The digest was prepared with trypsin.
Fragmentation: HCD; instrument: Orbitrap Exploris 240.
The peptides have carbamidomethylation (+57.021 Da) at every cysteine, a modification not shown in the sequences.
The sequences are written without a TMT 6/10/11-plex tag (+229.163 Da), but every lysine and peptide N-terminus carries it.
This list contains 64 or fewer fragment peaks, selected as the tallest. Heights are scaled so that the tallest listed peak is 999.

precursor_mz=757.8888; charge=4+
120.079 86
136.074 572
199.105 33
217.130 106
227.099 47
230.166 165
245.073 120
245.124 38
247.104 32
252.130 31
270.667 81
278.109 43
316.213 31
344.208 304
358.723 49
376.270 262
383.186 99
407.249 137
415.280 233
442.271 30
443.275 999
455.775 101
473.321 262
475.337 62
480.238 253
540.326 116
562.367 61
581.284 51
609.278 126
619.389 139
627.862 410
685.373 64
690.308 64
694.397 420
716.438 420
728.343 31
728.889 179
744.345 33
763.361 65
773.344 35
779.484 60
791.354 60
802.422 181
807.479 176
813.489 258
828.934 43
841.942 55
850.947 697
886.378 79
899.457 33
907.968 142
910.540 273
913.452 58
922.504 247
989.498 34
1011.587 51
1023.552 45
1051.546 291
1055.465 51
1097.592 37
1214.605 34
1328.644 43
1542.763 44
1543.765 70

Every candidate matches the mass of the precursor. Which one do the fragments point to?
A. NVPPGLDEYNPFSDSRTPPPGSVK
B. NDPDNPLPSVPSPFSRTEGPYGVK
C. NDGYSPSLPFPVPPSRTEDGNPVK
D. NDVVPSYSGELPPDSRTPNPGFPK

Answer: A

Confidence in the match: 99%
Matched peaks:
- imm. F, 120.079
- imm. Y, 136.074
- internal-TP, 199.105
- internal-PF-CO, 217.130
- cleaved tag, 230.166
- internal-DE, 245.073
- internal-PF, 245.124
- internal-PPG, 252.130
- internal-YN, 278.109
- a1, 316.213
- b1, 344.208
- y5++, 358.723
- y1, 376.270
- internal-PGLD, 383.186
- y6++, 407.249
- a2, 415.280
- b2, 443.275
- y7++, 455.775
- y2, 475.337
- internal-PPGLD, 480.238
- b3, 540.326
- y3, 562.367
- internal-PPGLDE, 609.278
- y4, 619.389
- y10++, 627.862
- y11++, 685.373
- internal-PFSDSR, 690.308
- b5, 694.397
- y5, 716.438
- y12++, 728.889
- a6, 779.484
- y13++, 802.422
- b6, 807.479
- y6, 813.489
- y14-H2O++, 841.942
- y14++, 850.947
- y15-NH3++, 899.457
- y15++, 907.968
- y7, 910.540
- b7, 922.504
- y16++, 989.498
- y8, 1011.587
- a8, 1023.552
- b8, 1051.546
- b9, 1214.605
- b10, 1328.644